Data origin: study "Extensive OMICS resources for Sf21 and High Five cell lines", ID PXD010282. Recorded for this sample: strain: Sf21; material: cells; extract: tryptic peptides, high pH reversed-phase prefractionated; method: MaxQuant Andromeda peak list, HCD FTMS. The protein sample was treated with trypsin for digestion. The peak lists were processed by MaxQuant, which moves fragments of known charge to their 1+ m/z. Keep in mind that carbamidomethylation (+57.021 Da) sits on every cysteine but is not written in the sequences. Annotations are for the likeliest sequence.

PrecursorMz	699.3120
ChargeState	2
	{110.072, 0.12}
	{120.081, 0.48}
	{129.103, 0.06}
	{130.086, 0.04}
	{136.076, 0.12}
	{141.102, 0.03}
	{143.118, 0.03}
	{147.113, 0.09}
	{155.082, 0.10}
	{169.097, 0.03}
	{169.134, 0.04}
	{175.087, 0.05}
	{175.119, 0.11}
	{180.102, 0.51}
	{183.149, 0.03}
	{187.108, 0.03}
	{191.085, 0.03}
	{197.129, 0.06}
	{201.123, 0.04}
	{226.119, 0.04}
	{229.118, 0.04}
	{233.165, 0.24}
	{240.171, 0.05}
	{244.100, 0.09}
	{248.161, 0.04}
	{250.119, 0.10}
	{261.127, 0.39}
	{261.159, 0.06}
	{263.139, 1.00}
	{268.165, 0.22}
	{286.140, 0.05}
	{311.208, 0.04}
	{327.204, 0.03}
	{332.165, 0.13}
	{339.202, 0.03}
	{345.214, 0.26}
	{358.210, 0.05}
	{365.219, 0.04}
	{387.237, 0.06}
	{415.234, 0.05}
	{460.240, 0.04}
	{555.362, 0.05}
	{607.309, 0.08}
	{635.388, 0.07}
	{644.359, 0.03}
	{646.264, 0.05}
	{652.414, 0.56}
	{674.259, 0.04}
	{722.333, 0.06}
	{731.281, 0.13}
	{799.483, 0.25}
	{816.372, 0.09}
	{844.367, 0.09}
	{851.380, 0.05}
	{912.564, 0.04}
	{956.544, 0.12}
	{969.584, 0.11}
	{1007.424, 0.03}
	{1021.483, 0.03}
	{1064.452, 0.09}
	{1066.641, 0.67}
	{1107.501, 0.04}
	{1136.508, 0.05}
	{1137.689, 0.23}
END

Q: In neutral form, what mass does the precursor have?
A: By the relation M = (m/z − 1.00728) × 2, M is 1396.609 Da.

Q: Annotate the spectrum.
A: y2 +PF (263.139), b5 (674.259), b6 +G (731.281), b7 +L (844.367), b8 +Y (1007.424), b9 +G (1064.452), a5 (646.264), a7 (816.372), GAP internal (226.119), imm H (110.072), imm F (120.081), imm Y (136.076)

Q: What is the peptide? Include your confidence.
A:
#1 MEEFHGLYGAPF, probability 98%